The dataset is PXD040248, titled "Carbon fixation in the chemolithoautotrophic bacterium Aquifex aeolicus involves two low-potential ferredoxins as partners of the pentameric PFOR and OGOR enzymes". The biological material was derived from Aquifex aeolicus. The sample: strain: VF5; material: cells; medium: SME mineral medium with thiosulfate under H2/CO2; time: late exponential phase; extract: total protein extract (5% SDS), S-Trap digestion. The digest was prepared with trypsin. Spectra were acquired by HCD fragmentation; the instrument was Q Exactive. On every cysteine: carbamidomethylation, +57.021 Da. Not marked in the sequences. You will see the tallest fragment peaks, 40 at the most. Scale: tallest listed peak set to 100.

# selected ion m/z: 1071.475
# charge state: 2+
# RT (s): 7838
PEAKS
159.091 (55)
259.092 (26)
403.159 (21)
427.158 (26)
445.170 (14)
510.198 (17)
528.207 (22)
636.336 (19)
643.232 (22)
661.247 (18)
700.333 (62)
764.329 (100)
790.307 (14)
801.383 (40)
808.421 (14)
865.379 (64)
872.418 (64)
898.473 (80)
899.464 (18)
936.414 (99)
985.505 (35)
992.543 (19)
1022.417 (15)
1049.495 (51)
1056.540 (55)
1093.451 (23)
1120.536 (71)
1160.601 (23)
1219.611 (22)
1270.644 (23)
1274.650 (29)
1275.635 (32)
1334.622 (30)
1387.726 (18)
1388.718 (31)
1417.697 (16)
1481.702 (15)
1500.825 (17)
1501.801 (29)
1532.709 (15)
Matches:
1) EEWTDFDVAIATPEM(ox)M(ox)PK, probability 0.99
PTMs: oxidation on M15 and oxidation on M16; Molecular formula: C94H140N20O33S2; Monoisotopic mass: 2140.9333 Da; Matched intensity: 72%; Bond coverage: 10 of 17; Protein's organism: Aquifex aeolicus; Precursor neutral mass: 2140.935 Da; Stretches of unproven order: T4-D5, P13-K18
Ion assignments:
- Imm-W, 159.091
- b2, 259.092
- int(WTD), 403.159
- b3-H2O, 427.158
- b3, 445.170
- b4-H2O, 528.207
- b5-H2O, 643.232
- b5, 661.247
- y6-CH4SO, 700.333
- y6, 764.329
- b6-H2O, 790.307
- y7-CH4SO, 801.383
- y7, 865.379
- y8-CH4SO, 872.418
- y8, 936.414
- y9-CH4SO, 985.505
- b8, 1022.417
- y9, 1049.495
- y10-CH4SO, 1056.540
- b9, 1093.451
- y10, 1120.536
- y11, 1219.611
- y12, 1334.622
- y13-CH4SO, 1417.697
- y13, 1481.702